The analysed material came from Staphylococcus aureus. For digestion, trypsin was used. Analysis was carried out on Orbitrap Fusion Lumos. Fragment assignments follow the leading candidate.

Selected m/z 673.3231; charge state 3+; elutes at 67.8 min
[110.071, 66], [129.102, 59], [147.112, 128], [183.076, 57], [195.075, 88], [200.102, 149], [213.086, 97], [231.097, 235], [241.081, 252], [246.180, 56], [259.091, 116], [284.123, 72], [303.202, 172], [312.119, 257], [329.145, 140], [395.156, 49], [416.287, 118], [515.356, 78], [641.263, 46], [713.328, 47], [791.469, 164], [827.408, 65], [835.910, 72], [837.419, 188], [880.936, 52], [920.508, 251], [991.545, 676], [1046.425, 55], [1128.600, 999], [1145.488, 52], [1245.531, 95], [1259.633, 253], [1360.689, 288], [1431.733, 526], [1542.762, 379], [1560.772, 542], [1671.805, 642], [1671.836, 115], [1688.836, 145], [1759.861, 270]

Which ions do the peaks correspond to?
y1 +K at 147.112, y2 +V at 246.180, y3 +G at 303.202, y4 +L at 416.287, y5 +V at 515.356, y7 +FE at 791.469, y8 +E at 920.508, y9 +A at 991.545, y10 +H at 1128.600, y11 +M at 1259.633, y12 +T at 1360.689, y13 +A at 1431.733, y14 +E at 1560.772, y15 +Q at 1688.836, y16 +A at 1759.861, b2 +EE at 259.091, y1-H2O at 129.102, y14-H2O at 1542.762, y15-NH3 at 1671.805, y15-H2O²⁺ at 835.910, b2-H2O at 241.081, b3-H2O at 312.119, a2 at 231.097, internal AQ at 200.102, internal EAQ at 329.145, Imm-H at 110.071

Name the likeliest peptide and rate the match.
EEAQEATMHAEFEVLGVK (99%)